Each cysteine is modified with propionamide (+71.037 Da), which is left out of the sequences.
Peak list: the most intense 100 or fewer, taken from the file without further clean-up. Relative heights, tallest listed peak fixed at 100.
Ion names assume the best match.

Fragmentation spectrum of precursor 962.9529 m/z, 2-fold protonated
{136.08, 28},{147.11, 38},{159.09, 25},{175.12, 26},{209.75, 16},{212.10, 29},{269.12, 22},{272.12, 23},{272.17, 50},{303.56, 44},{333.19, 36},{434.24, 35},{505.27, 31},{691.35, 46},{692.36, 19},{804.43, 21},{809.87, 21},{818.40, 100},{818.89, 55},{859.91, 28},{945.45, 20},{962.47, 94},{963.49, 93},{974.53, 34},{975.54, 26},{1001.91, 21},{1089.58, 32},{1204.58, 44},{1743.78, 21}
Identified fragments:
y1 +K: 147.11
y2 +W: 333.19
y3 +T: 434.24
y4 +A: 505.27
y5 +W: 691.35
y6 +I: 804.43
y8 +GI: 974.53
y9 +N(+0.98): 1089.58
y10 +D: 1204.58
y14++: 818.40
y14-NH3++: 809.87
y15-H2O++: 859.91
b3-H2O: 272.12
int(PN): 212.10
int(PNG): 269.12
immonium Y: 136.08
immonium W: 159.09
y14++ isotope: 818.89
y8 isotope: 975.54
Likeliest peptide: TSTPNGYDN(+0.98)GIIWATWK
Posterior probability: 0.98
Other contenders: none
Chemical formula: C88H125N21O28
Theoretical neutral mass: 1923.9003 Da
Precursor error: -4.7 ppm
Intensity explained: 63%
Cleavages seen: 10 of 16
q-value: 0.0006
Source protein: Fibrinogen gamma-B chain (FGG, P12799)
Organism: Bos taurus
Precursor neutral mass: 1923.891 Da
Residues the ladder does not order: T1-T3, P4-Y7, G10-I11

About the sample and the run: Taxon: Bos taurus. Sample conditions: strain: German Holstein; material: kidney cortex and medulla; medium: total mixed ration, 15% crude protein. Digestion: trypsin. The mass spectrometer was Q Exactive HF.